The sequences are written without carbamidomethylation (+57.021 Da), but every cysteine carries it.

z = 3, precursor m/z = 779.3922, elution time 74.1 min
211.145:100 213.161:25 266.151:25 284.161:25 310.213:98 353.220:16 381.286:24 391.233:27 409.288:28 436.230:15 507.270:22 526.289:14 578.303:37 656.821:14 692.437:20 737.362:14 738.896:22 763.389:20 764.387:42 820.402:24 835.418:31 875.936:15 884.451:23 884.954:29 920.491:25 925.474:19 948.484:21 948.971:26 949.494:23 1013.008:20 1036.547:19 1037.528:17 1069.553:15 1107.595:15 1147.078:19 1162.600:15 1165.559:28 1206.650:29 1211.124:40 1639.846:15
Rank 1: LPTGLTNNNFVGSWAWAAGFGR (90%)
Formula: C108H154N30O29; Calculated monoisotopic mass: 2335.1498 Da; Error: +2.1 ppm; Backbone bonds with an ion: 10 of 21; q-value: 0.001
Ions assigned: 211.15 b2; 436.23 y4; 507.27 y5; 578.30 y6; 764.39 y7; 820.40 y15^2+; 835.42 y8; 925.47 b9; 1013.01 y19^2+; 1165.56 y11

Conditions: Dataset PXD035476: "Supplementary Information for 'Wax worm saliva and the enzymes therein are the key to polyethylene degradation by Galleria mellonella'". Organism: Galleria mellonella. Experimental condition: material: saliva; time: larva; medium: beeswax. The digestion used trypsin. Measurements were performed with Q Exactive HF as the instrument.